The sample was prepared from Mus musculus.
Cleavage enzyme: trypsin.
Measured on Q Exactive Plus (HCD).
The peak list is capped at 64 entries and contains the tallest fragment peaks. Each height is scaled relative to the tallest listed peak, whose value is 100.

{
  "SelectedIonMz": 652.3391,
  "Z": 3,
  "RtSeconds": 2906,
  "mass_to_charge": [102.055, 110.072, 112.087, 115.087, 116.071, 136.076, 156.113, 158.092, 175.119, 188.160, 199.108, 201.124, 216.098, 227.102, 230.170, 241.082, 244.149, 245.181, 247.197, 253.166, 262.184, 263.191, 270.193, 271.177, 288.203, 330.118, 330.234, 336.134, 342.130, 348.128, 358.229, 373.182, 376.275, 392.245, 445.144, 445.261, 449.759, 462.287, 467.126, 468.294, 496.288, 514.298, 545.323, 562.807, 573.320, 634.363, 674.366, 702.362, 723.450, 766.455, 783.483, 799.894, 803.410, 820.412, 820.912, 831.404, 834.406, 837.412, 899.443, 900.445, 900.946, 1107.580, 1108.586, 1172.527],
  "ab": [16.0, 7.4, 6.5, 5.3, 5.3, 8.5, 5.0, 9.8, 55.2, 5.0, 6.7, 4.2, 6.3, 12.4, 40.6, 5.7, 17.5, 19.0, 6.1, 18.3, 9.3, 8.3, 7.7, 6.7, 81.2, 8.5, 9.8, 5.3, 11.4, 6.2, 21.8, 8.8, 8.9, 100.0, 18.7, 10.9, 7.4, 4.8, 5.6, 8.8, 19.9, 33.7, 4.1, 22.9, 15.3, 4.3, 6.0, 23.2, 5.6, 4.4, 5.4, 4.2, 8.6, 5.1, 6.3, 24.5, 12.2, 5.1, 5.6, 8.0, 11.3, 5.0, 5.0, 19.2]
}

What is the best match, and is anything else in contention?
(tmt)-QSQEEPEDLRPEIR [firm]

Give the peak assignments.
{"Imm-E": 102.06, "Imm-R-NH3": 112.09, "y_1-NH3": 158.09, "y_1": 175.12, "internal-EP-CO": 199.11, "internal-SQ": 216.10, "internal-EP": 227.10, "tag ion": 230.17, "y_2-H2O": 270.19, "y_2-NH3": 271.18, "y_2": 288.20, "a_1": 330.23, "internal-PED": 342.13, "b_1": 358.23, "y_6(2+)": 392.25, "b_2": 445.26, "y_7(2+)": 449.76, "y_4-H2O": 496.29, "y_4": 514.30, "a_3": 545.32, "y_9(2+)": 562.81, "b_3": 573.32, "a_4": 674.37, "b_4": 702.36, "y_6-NH3": 766.46, "y_6": 783.48, "a_5": 803.41, "b_5": 831.40, "b_12(2+)": 834.41, "y_9-NH3": 1107.58, "y_9-NH3 M+1": 1108.59, "b_8": 1172.53}

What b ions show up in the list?
b1, b2, b3, b4, b5, b8 and b12.

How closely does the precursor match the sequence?
With a calculated m/z of 652.3392, the error comes to -0.2 ppm.